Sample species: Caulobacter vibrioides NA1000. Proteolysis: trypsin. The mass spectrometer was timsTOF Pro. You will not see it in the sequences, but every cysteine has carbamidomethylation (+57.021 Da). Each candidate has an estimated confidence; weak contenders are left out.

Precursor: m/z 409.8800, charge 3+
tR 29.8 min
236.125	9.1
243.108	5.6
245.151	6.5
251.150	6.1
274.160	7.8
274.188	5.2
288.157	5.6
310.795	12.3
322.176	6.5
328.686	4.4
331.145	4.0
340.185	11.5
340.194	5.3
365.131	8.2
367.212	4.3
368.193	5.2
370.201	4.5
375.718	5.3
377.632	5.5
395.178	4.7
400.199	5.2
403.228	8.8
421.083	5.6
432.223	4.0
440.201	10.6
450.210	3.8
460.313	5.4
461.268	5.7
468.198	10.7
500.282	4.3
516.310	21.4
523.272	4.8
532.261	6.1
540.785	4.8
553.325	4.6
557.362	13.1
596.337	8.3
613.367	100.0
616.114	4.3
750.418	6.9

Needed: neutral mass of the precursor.
Result 1226.618 Da; calc: (m/z − 1.00728) × 3.

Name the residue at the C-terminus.
Arginine, i.e. R.

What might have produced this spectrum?
FCGLHPLEVR
How sure: near certain

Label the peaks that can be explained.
{"LH internal": 251.150, "y2": 274.188, "PLE-H2O internal": 322.176, "CGL internal": 331.145, "PLE internal": 340.185, "b3": 365.131, "y6 2+": 375.718, "y3": 403.228, "y4": 516.310, "y9-NH3 2+": 532.261, "y9 2+": 540.785, "y5-NH3": 596.337, "y5": 613.367, "y6": 750.418}

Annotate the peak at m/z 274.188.
The ion at m/z 274.188 is y2, corresponding to the last 2 residues (VR), charge 1+.

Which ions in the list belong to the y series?
y2, y3, y4, y5, y6 and y9.

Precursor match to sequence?
The deviation from the calculated m/z of 409.8816 is -3.9 ppm.